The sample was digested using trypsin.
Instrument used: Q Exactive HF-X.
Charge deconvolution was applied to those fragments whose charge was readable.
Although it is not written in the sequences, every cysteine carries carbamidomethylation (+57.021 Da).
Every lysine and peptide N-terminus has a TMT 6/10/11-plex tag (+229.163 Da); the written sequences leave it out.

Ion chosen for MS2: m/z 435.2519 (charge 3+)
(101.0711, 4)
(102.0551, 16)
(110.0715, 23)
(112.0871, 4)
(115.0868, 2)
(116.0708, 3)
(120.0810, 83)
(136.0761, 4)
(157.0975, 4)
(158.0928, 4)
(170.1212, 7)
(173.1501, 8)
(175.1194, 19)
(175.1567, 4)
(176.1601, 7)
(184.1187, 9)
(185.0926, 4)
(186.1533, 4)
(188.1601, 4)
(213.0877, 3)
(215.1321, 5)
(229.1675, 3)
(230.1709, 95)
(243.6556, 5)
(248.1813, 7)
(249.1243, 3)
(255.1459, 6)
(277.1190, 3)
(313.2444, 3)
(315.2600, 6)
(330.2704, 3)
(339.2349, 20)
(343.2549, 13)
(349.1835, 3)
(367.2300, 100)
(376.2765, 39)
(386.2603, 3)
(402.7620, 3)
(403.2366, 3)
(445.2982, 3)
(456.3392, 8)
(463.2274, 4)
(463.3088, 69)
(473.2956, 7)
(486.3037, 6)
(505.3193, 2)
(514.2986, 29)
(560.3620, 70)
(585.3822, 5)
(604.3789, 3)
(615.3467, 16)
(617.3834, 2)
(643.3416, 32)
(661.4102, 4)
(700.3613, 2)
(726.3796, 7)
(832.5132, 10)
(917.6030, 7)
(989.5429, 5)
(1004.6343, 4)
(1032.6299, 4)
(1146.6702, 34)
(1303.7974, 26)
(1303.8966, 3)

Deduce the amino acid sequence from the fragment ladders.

The precursor ion (m/z 435.2519, charge 3+) has a neutral mass of 1302.734 Da.

y ladder from the C-terminus, baseline water + proton = 19.018:
y1 376.2765: +357.2587 = K(+229.16)
y2 463.3088: +87.0323 = S
y3 560.3620: +97.0532 = P
y4 661.4102: +101.0482 = T
Final y -> MH+: 642.33 = residues left unassigned

From the N-terminus, the b series, with one proton (1.007) as its origin:
b1 367.2300: +366.2227 = H with the terminal +229.16
b2 514.2986: +147.0686 = F
b3 643.3416: +129.0430 = E

The peptide matched here is HFETPSK; its mass is calculated as 1302.734 Da.

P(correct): 99%
Fragment assignments:
376.2765  y1
463.3088  y2
560.3620  y3
661.4102  y4
367.2300  b1
184.1187  b1(2+)
514.2986  b2
643.3416  b3
445.2982  y2-H2O
726.3796  b4-H2O
339.2349  a1
486.3037  a2
615.3467  a3
157.0975  internal PS-CO
185.0926  internal PS
249.1243  internal FE-CO
277.1190  internal FE
102.0551  E immonium
110.0715  H immonium
120.0810  F immonium
230.1709  cleaved tag